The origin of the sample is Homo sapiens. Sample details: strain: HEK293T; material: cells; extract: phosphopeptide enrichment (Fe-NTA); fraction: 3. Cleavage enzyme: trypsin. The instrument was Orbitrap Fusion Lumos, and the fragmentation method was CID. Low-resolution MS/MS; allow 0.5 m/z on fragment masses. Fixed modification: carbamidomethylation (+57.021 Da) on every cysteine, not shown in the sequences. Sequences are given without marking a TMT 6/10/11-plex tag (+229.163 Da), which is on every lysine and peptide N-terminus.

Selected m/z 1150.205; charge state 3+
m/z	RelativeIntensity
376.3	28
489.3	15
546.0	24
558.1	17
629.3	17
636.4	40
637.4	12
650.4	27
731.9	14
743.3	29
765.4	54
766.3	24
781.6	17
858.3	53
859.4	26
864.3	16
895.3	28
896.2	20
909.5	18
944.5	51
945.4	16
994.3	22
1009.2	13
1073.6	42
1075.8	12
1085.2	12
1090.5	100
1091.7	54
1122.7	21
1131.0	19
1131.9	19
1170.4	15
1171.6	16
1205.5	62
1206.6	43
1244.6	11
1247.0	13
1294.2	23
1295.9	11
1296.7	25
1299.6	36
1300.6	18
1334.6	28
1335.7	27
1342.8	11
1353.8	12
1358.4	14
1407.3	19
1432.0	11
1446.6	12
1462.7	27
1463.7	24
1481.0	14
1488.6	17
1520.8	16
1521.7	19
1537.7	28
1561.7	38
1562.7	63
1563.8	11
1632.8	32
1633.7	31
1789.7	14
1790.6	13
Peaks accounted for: 376.3 (y1), 489.3 (y2), 636.4 (y3), 765.4 (y4), 864.3 (y5), 1090.5 (y7), 546.0 (y7^2+), 1205.5 (y8), 1334.6 (y9), 1520.8 (y11), 994.3 (y15^2+), 1075.8 (y16^2+), 1295.9 (y20^2+), 1353.8 (y21^2+), 558.1 (b3), 629.3 (b4), 743.3 (b5), 858.3 (b6), 1170.4 (b9), 1299.6 (b10), 650.4 (b10^2+), 1462.7 (b11), 1561.7 (b12), 1632.8 (b13), 1122.7 (b18^2+), 1342.8 (b22^2+), 1407.3 (b23^2+), 1481.0 (b24^2+), 1789.7 (y14-H3PO4), 1009.2 (b17-H3PO4^2+), 1073.6 (b18-H3PO4^2+), 1358.4 (b23-H3PO4^2+), 1432.0 (b24-H3PO4^2+), 944.5 (y14^2+ or b16-H3PO4^2+), 1131.0 (b19-H3PO4^2+ or y17-H2O^2+), 1446.6 (y10-NH3 or y23^2+), 637.4 (y3 isotope), 766.3 (y4 isotope), 859.4 (b6 isotope), 1091.7 (y7 isotope), 1206.6 (y8 isotope), 1300.6 (b10 isotope), 1335.7 (y9 isotope), 1633.7 (b13 isotope), 1790.6 (y14-H3PO4 isotope)
Sequence: NLTANDPSQEYVAS[Phospho]EGEEDPEVEFLK
ID confidence: firm
Modified residues: phosphorylation on S14 | Elemental formula: C141[13C]8H229N32[15N]2O57P | Calculated monoisotopic mass: 3447.6013 Da | Matched intensity: 76% | Protein: Corepressor interacting with RBPJ 1 (CIR1, Q86X95) | Order taken from the database: N1-T3, P7-Q9, S14-E15, G16-E17, P20-E21